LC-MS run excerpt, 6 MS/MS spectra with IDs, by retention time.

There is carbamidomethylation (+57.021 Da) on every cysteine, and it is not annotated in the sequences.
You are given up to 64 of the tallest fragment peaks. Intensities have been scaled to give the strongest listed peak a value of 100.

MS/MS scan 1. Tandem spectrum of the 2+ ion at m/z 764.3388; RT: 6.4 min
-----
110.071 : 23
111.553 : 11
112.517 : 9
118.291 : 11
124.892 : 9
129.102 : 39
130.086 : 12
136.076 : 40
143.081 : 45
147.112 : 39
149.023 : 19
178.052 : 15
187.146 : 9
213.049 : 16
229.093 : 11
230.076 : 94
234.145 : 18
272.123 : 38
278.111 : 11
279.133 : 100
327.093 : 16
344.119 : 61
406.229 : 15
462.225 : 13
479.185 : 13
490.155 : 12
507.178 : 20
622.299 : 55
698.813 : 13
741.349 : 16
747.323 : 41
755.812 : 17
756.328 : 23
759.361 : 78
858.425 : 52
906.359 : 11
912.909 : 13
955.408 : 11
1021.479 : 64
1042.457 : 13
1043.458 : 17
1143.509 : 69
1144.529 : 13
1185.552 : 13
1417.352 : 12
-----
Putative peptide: DNNYYVHSEATSK
Probability correct: 0.99
Modified residues: none; Monoisotopic mass: 1526.6638 Da; Matched intensity: 59%; Bond coverage: 9 of 12; Organism: Dictyostelium discoideum; Residues whose order the peaks leave open: D1-N2, S8-E9, A10-T11
Identified fragments: 230.076 b2 | 759.361 y7 | 1021.479 y9 | 344.119 b3 | 622.299 y6 | 858.425 y8 | 136.076 imm Y | 129.102 y1-H2O | 147.112 y1 | 110.071 imm H | 507.178 b4 | 234.145 y2 | 755.812 precursor-NH3++ | 327.093 b3-NH3 | 741.349 y7-H2O | 213.049 b2-NH3 | 406.229 y4 | 479.185 a4 | 490.155 b4-NH3 | 130.086 y1-NH3 | 906.359 b7 | 229.093 internal-NN | 278.111 internal-NY

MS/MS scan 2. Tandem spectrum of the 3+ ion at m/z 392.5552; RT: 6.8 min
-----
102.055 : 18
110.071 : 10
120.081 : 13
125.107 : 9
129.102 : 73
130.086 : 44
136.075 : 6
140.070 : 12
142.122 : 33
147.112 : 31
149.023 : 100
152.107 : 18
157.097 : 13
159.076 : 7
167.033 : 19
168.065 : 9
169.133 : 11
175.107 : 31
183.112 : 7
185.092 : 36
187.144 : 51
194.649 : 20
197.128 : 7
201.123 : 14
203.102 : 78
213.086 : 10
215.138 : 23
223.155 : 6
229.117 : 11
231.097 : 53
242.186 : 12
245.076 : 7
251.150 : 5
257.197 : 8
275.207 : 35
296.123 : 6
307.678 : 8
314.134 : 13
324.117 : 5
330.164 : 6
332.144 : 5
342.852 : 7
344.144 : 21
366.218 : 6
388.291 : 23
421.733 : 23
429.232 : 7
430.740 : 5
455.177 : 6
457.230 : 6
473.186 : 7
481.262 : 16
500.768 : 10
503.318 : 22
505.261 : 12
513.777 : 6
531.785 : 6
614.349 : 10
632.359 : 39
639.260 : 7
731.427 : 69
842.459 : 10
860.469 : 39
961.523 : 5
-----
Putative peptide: LTTEVEDIKK
Probability correct: 0.99
Modified residues: none; Monoisotopic mass: 1174.6445 Da; Matched intensity: 52%; Bond coverage: 9 of 9; Organism: Dictyostelium discoideum; Residues whose order the peaks leave open: none
Identified fragments: 129.102 y1-H2O | 731.427 y6 | 187.144 a2 | 130.086 y1-NH3 | 860.469 y7 | 632.359 y5 | 275.207 y2 | 147.112 y1 | 388.291 y3 | 421.733 y7-H2O++ | 215.138 b2 | 503.318 y4 | 344.144 internal-VED | 194.649 y3++ | 102.055 imm E | 481.262 y8++ | 314.134 internal-TTE-H2O | 842.459 y7-H2O | 614.349 y5-H2O | 257.197 y2-H2O | 307.678 y5-H2O++ | 197.128 b2-H2O | 473.186 internal-EVED | 457.230 internal-VEDI | 366.218 y6++ | 531.785 y9++ | 330.164 internal-TEV | 332.144 internal-TTE | 961.523 y8 | 430.740 y7++

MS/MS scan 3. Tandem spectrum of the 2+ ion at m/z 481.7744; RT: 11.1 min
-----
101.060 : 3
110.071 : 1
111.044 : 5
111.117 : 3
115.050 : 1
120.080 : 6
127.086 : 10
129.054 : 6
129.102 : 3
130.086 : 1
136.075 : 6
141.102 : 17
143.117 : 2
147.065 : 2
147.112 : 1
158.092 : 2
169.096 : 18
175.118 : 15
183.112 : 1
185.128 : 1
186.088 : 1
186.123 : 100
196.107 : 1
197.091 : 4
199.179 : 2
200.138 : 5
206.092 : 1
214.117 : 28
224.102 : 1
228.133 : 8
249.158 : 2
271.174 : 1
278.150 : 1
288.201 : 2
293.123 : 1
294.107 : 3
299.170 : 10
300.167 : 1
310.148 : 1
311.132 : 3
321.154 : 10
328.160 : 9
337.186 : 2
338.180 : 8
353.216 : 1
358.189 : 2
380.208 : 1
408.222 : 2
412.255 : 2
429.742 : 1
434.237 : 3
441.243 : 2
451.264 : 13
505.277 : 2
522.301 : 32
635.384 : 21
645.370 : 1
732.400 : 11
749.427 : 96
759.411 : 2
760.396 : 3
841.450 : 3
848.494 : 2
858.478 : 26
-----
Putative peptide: NVNLAIYR
Probability correct: 0.99
Modified residues: none; Monoisotopic mass: 961.5345 Da; Matched intensity: 74%; Bond coverage: 7 of 7; Organism: Dictyostelium discoideum; Residues whose order the peaks leave open: none
Identified fragments: 186.123 a2 | 749.427 y6 | 522.301 y4 | 214.117 b2 | 635.384 y5 | 175.118 y1 | 451.264 y3 | 732.400 y6-NH3 | 299.170 internal-NLA | 321.154 y2-NH3 | 328.160 b3 | 338.180 y2 | 228.133 internal-NL | 136.075 imm Y | 200.138 internal-NL-CO | 197.091 b2-NH3 | 434.237 y3-NH3 | 311.132 b3-NH3 | 158.092 y1-NH3 | 412.255 internal-NLAI | 848.494 y7 | 505.277 y4-NH3 | 441.243 b4 | 310.148 b3-H2O | 196.107 b2-H2O | 185.128 internal-LA | 300.167 a3

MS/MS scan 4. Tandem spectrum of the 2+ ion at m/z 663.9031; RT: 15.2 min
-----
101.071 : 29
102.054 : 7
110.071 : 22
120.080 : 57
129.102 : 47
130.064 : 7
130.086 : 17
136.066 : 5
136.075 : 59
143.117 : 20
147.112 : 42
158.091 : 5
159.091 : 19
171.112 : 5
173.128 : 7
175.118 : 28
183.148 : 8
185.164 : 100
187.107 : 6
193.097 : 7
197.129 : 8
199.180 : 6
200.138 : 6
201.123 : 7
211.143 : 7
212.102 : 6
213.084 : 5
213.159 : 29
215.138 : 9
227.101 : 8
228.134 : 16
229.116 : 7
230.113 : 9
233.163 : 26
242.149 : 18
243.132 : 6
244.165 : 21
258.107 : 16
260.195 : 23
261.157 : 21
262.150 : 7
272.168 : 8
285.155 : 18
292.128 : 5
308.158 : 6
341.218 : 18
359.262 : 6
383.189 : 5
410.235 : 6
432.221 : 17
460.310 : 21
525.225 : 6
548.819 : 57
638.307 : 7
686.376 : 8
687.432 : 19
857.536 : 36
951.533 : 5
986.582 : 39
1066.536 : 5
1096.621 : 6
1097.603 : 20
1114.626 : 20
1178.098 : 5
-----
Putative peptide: VIQEGLNITVLK
Probability correct: 0.99
Modified residues: none; Monoisotopic mass: 1325.7919 Da; Matched intensity: 61%; Bond coverage: 8 of 11; Organism: Dictyostelium discoideum; Residues whose order the peaks leave open: V1-I2, G5-L6, N7-I8
Identified fragments: 185.164 a2 | 548.819 y10-H2O++ | 129.102 y1-H2O | 147.112 y1 | 986.582 y9 | 857.536 y8 | 213.159 b2 | 101.071 imm Q | 260.195 y2 | 460.310 y4 | 1114.626 y10 | 1097.603 y10-NH3 | 143.117 internal-GL-CO | 687.432 y6 | 341.218 b3 | 242.149 internal-IQ | 285.155 internal-GLN | 130.086 y1-NH3 | 258.107 internal-QE | 228.134 internal-LN | 230.113 internal-QE-CO | 215.138 internal-IT | 197.129 internal-IT-H2O | 173.128 internal-TV-CO | 102.054 imm E | 201.123 internal-TV | 200.138 internal-LN-CO | 1096.621 y10-H2O | 359.262 y3 | 171.112 internal-GL

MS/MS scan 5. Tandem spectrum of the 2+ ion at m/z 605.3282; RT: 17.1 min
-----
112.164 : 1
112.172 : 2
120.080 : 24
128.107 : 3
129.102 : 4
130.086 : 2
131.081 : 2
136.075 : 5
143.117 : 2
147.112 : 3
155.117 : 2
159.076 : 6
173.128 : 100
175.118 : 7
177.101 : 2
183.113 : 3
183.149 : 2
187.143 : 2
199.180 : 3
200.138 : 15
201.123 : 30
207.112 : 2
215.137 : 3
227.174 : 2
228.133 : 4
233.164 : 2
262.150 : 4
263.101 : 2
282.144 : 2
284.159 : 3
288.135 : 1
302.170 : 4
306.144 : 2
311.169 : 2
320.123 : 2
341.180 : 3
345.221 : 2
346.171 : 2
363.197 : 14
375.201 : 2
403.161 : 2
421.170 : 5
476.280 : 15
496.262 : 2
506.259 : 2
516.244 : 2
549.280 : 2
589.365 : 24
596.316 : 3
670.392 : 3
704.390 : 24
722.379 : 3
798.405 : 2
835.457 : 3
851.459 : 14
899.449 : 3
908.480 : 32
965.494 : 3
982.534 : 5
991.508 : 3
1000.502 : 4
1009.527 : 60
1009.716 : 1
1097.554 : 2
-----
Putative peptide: SITGFDLLTSR
Probability correct: 0.99
Modified residues: none; Monoisotopic mass: 1208.6401 Da; Matched intensity: 82%; Bond coverage: 9 of 10; Organism: Dictyostelium discoideum; Residues whose order the peaks leave open: S1-I2
Identified fragments: 173.128 a2 | 1009.527 y9 | 908.480 y8 | 201.123 b2 | 704.390 y6 | 589.365 y5 | 120.080 imm F | 476.280 y4 | 363.197 y3 | 851.459 y7 | 175.118 y1 | 159.076 internal-TG | 421.170 internal-TGFD | 302.170 b3 | 262.150 y2 | 183.113 b2-H2O | 215.137 internal-IT | 199.180 internal-LL-CO | 341.180 b4-H2O | 596.316 precursor-H2O++ | 991.508 y9-H2O | 284.159 b3-H2O | 227.174 internal-LL | 506.259 b5 | 187.143 internal-IT-CO | 306.144 internal-TGF | 263.101 internal-FD | 496.262 y9-H2O++ | 346.171 y3-NH3 | 320.123 internal-GFD | 131.081 internal-TG-CO | 288.135 internal-TGF-H2O

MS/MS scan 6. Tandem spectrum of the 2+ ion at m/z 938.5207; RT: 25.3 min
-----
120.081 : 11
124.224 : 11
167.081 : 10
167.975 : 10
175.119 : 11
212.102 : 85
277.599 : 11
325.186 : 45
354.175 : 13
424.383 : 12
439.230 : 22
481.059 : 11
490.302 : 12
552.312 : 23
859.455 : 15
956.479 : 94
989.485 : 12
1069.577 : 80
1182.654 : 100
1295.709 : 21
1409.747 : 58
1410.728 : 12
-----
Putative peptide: AAPNINILIATYFGEIR
Probability correct: 0.90
Modified residues: none; Monoisotopic mass: 1875.0254 Da; Matched intensity: 71%; Bond coverage: 5 of 16; Organism: Dictyostelium discoideum; Residues whose order the peaks leave open: A1-N4, I5-I7, A10-I16
Identified fragments: 1182.654 y10 | 956.479 y8 | 212.102 internal-PN | 1069.577 y9 | 325.186 internal-PNI | 552.312 internal-PNINI | 439.230 internal-PNIN | 354.175 b4 | 120.081 imm F | 175.119 y1

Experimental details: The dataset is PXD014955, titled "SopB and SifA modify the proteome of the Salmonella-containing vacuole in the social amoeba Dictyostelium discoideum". Organisms in this study: Dictyostelium discoideum and Salmonella enterica subsp. enterica serovar Typhimurium str. 14028S. Conditions of this sample: fraction: gel slice 3. Protease: trypsin. These are HCD spectra acquired on Q Exactive.